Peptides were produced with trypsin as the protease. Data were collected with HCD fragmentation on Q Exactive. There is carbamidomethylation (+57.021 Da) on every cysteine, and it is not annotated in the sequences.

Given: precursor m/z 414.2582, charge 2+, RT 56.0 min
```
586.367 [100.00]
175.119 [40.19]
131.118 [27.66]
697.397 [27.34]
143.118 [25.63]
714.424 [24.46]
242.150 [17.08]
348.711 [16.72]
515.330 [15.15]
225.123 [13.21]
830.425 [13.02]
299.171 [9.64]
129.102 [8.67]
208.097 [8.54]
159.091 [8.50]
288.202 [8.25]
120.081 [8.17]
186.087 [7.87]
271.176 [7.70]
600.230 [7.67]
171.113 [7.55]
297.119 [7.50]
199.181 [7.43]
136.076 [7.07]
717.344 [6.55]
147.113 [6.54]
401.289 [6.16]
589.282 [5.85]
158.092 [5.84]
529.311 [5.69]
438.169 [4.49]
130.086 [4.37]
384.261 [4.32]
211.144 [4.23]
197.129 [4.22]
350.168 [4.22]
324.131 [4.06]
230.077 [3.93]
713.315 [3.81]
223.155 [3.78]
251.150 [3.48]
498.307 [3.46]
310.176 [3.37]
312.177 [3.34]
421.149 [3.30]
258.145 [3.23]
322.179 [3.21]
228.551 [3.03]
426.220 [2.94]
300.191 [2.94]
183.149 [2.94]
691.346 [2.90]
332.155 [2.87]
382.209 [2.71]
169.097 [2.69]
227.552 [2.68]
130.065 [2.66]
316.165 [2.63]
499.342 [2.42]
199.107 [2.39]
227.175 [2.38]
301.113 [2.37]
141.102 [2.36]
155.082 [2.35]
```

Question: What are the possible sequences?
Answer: LQANLLR - 0.99

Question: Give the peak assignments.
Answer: [(175.119, "y1"), (288.202, "y2"), (401.289, "y3"), (515.330, "y4"), (586.367, "y5"), (714.424, "y6"), (242.150, "b2"), (158.092, "y1-NH3"), (271.176, "y2-NH3"), (384.261, "y3-NH3"), (498.307, "y4-NH3"), (697.397, "y6-NH3"), (225.123, "b2-NH3"), (186.087, "internal-AN"), (199.181, "internal-LL-CO"), (227.175, "internal-LL"), (299.171, "internal-ANL")]
Likely interfering peptide: VAVNDAHLLQYNHR (4+), giving b2 171.113, y2 312.177, y3 426.220, y4 589.282, y5 717.344, y6 830.425